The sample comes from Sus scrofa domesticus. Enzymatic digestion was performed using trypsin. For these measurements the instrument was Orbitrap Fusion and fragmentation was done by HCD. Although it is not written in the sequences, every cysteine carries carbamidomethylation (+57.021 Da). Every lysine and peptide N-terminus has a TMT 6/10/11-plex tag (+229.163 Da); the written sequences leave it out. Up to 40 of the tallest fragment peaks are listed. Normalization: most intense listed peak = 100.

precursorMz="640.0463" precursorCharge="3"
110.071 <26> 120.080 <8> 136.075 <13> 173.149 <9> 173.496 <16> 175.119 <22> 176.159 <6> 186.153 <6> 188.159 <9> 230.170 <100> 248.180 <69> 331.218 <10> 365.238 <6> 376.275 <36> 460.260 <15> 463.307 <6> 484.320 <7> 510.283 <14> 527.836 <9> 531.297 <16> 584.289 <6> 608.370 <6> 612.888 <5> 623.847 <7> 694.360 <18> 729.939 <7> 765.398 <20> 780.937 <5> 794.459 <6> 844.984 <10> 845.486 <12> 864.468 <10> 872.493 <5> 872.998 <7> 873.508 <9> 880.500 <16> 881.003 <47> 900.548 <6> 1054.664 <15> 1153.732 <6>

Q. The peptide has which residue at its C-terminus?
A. Lysine, symbol K.

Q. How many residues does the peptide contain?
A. 11 residues.

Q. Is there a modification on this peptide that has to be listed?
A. Negative.

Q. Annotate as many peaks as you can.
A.
* 376.275 = y1
* 484.320 = y4 2+
* 1054.664 = y5
* 527.836 = y5 2+
* 1153.732 = y6
* 612.888 = y7 2+
* 729.939 = y9 2+
* 794.459 = y10 2+
* 331.218 = b1
* 460.260 = b2
* 531.297 = b3
* 694.360 = b4
* 765.398 = b5
* 864.468 = b6
* 120.080 = imm(F)
* 136.075 = imm(Y)
* 230.170 = intact tag

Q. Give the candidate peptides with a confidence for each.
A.
- TEAYAVSSFKK [99%]

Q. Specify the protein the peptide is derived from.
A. Titin (A0A480SN35), residues 27266 to 27276 (not unique: other genes encoding it, 18).

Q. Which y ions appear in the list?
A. y1, y4, y5, y6, y7, y9 and y10.